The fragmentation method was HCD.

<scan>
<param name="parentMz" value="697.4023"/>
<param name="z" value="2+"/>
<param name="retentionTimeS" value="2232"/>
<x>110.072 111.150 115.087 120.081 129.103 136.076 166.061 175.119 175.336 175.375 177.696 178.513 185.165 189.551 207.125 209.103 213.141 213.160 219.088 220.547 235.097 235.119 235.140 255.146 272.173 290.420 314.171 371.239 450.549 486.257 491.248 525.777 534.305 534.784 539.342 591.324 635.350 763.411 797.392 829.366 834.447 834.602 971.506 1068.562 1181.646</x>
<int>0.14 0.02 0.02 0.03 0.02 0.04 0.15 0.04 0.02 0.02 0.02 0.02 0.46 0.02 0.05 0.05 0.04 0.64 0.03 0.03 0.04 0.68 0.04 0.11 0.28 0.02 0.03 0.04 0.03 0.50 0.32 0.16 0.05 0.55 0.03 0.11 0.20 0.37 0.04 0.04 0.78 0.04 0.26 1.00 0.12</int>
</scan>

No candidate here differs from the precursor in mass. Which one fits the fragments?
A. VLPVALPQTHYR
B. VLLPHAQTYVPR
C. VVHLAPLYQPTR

B fits best.

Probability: 0.99
Fragment annotation: imm H = 110.072, imm Y = 136.076, y1 = 175.119, a2 = 185.165, PH-CO internal = 207.125, HA internal = 209.103, b2 = 213.160, PH internal = 235.119, y2-NH3 = 255.146, y2 = 272.173, y3 = 371.239, y8^2 = 486.257, y9-H2O^2 = 525.777, y4 = 534.305, y9^2 = 534.784, y10^2 = 591.324, y5 = 635.350, y6 = 763.411, y7 = 834.447, y8 = 971.506, y9 = 1068.562, y10 = 1181.646